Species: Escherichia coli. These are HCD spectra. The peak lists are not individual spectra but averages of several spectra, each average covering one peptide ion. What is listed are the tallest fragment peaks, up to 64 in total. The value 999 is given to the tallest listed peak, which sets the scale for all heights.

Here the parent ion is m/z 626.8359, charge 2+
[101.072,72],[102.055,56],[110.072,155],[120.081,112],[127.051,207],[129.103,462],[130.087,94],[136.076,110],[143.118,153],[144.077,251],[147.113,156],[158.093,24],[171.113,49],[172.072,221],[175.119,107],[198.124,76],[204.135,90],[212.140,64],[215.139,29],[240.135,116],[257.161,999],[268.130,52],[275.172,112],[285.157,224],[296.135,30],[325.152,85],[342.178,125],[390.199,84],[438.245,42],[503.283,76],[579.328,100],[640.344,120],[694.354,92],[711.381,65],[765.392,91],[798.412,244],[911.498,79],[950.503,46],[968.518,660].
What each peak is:
y1 +K: 147.113
y2 +G: 204.135
y3 +A: 275.172
y4 +D: 390.199
y5 +I: 503.283
y6 +H: 640.344
y7 +A: 711.381
y8 +S: 798.412
y9 +I: 911.498
y10 +G: 968.518
b1 +[+57.0215]-N: 172.072
b2 +I: 285.157
b3 +G: 342.178
y1-18: 129.103
y1-17: 130.087
y7-17: 694.354
y10-18: 950.503
b2-17: 268.130
b3-17: 325.152
a1: 144.077
a2: 257.161
IG-28 internal: 143.118
IG internal: 171.113
SAH internal: 296.135
imm. H: 110.072
Call: [+57.0215]-NIGISAHIDAGK
ID confidence: near certain
Modifications: carbamidomethylation on the N-terminus | Intensity explained: 80% | From protein: Elongation factor G (fusA, P0A6M8) | Protein's organism: Escherichia coli | Stretches of unproven order: none